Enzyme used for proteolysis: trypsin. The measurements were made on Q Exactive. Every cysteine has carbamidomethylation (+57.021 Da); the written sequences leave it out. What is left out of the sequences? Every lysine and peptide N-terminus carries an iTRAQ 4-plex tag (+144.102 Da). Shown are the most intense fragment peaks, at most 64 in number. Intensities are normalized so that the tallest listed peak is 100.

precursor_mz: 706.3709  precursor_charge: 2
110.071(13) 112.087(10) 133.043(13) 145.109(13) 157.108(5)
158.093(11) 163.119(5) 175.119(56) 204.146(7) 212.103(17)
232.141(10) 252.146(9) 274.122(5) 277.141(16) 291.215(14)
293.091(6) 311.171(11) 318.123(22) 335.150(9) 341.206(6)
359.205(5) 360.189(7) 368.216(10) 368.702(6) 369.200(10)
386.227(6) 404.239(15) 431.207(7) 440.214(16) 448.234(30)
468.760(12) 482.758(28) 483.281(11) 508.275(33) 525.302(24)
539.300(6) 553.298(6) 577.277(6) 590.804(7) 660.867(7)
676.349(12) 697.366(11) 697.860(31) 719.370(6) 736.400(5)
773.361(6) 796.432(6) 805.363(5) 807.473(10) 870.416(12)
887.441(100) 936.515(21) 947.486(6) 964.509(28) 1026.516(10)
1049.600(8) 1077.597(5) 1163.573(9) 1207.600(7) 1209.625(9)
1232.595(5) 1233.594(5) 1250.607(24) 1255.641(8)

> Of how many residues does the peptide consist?
A total of 10 residues.

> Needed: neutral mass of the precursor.
(m/z − 1.00728) × 2 = 1410.727 Da.

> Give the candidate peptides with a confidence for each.
SHRPNVELCR (99%)

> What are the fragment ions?
110.071 = immonium H, 112.087 = immonium R-NH3, 133.043 = immonium C(cam), 145.109 = whole tag, 157.108 = y_1-H2O, 158.093 = y_1-NH3, 175.119 = y_1, 204.146 = a_1, 212.103 = PN internal, 232.141 = b_1, 274.122 = LC internal, 311.171 = PNV internal, 318.123 = y_2-NH3, 335.150 = y_2, 341.206 = a_2, 360.189 = b_5-NH3++, 368.702 = b_5++, 369.200 = b_2, 431.207 = y_3-NH3, 440.214 = PNVE internal, 448.234 = y_3, 482.758 = b_7++, 508.275 = b_3-NH3, 525.302 = b_3, 539.300 = b_8++, 553.298 = PNVEL internal, 577.277 = y_4, 590.804 = y_9++, 676.349 = y_5, 697.366 = prec-H2O++, 697.860 = prec-NH3++, 719.370 = b_5-NH3, 736.400 = b_5, 773.361 = y_6-NH3, 870.416 = y_7-NH3, 887.441 = y_7, 936.515 = a_7, 947.486 = b_7-NH3, 964.509 = b_7, 1026.516 = y_8-NH3, 1049.600 = a_8, 1077.597 = b_8, 1163.573 = y_9-NH3

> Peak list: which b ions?
b1, b2, b3, b5, b7 and b8.

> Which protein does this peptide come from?
Tektin-4 (Tekt4, Q149S1), residues 361 to 370.

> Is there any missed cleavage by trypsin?
Missed cleavages: none.

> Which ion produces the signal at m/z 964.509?
m/z 964.509 represents b_7, namely the first 7 residues (SHRPNVE), charge 1+.